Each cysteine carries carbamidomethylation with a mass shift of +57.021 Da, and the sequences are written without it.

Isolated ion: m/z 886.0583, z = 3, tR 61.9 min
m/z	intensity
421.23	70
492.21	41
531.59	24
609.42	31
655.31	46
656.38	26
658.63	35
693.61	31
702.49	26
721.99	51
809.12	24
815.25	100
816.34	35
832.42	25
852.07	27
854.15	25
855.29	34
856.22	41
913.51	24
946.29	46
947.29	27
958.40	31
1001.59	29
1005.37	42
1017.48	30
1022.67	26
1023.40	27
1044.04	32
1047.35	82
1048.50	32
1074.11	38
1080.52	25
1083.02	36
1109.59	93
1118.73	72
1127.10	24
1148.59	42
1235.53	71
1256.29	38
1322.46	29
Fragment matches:
421.23 → y3
492.21 → y4
655.31 → y5
815.25 → y6
946.29 → y7
1047.35 → y8
1322.46 → y11
1148.59 → b10
856.22 → b16 2+
1001.59 → b18 2+
1083.02 → b19 2+
1118.73 → b20 2+
1017.48 → b9-H2O
702.49 → b13-H2O 2+ or y12-H2O 2+
1235.53 → y10 or b11
656.38 → y5 M+1
816.34 → y6 M+1
947.29 → y7 M+1
1048.50 → y8 M+1
Best hit: YTNGHLFTTISVSGMTMCYACNK
Estimated confidence: probable
Backbone bonds with an ion: 8 of 22; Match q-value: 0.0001

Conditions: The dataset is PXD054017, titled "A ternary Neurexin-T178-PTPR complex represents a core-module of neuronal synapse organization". Species in the dataset: Mus musculus and Rattus norvegicus. Recorded for this sample: material: brain membrane fraction; genotype: NRX3 knockout; treatment: affinity purification with anti-NRX3; method: Orbitrap Elite, CID top10. Enzyme: trypsin. The technique used to fragment the peptides was CID. Low-resolution MS/MS; allow 0.5 m/z on fragment masses.